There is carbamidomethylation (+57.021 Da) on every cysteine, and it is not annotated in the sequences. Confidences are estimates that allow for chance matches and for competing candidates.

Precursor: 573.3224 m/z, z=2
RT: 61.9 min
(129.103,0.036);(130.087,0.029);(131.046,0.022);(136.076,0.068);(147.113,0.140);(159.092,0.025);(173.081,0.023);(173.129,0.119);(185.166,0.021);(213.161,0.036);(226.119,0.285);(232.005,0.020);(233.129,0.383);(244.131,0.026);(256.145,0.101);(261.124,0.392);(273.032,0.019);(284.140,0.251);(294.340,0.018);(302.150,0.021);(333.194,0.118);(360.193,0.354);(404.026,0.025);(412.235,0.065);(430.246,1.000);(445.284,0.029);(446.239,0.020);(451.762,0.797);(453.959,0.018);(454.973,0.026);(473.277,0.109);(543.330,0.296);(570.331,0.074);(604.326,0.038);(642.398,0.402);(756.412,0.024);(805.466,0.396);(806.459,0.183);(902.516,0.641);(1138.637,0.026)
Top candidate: [Carbamyl]-SLPYVLPWK (prob. 99%)
Mods: carbamylation on the N-terminus
Chemical formula: C57H84N12O13
Monoisotopic mass: 1144.6281 Da
Share of listed intensity explained: 91%
Organism: Homo sapiens
Neutral mass: 1144.630 Da
Fragment assignments: 147.113 (y1) | 333.194 (y2) | 430.246 (y3) | 543.330 (y4) | 642.398 (y5) | 805.466 (y6) | 902.516 (y7) | 451.762 (y7²⁺) | 131.046 (b1) | 244.131 (b2) | 129.103 (y1-H2O) | 130.087 (y1-NH3) | 412.235 (y3-H2O) | 226.119 (b2-H2O) | 185.166 (internal VL-CO) | 213.161 (internal VL) | 233.129 (internal PY-CO) | 256.145 (internal PW-CO) | 261.124 (internal PY) | 284.140 (internal PW) | 360.193 (internal PYV) | 473.277 (internal LPYV) | 570.331 (internal PYVLP) | 756.412 (internal PYVLPW) | 136.076 (immonium Y) | 159.092 (immonium W)

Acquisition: Sample organism: Homo sapiens. Proteins were subjected to digestion with trypsin. Fragmentation type: HCD.